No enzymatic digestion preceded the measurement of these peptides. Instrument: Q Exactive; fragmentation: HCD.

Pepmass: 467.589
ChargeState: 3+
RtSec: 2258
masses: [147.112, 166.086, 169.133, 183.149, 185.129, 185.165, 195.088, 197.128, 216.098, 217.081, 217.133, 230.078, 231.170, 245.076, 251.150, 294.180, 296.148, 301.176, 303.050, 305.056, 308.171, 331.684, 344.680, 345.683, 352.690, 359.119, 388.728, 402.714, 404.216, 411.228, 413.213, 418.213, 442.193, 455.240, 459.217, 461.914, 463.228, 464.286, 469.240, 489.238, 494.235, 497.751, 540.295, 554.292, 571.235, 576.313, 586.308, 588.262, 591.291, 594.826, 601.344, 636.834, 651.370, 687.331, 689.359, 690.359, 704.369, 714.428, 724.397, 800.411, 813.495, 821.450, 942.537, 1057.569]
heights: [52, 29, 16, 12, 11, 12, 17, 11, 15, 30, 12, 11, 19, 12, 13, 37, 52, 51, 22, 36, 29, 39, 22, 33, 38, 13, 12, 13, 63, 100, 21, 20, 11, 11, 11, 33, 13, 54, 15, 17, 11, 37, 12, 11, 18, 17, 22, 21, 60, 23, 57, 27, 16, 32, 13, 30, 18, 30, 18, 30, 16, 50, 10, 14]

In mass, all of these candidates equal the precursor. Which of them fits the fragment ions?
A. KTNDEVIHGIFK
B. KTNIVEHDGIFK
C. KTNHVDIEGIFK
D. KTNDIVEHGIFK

KTNDEVIHGIFK, labeled A.

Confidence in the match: near certain, 99%
Assigned peaks: y1 (147.11); y2 (294.18); y5++ (301.18); int. IHG (308.17); int. NDE (359.12); b4-NH3 (442.19); int. HGIF (455.24); b4 (459.22); p-NH3+++ (461.91); y4 (464.29); b8++ (469.24); b9-NH3++ (489.24); b9++ (497.75); b10++ (554.29); b5-NH3 (571.24); y10++ (586.31); b5 (588.26); y5 (601.34); y11++ (636.83); b6 (687.33); y6 (714.43); b7 (800.41); y7 (813.50); y8 (942.54); y9 (1057.57)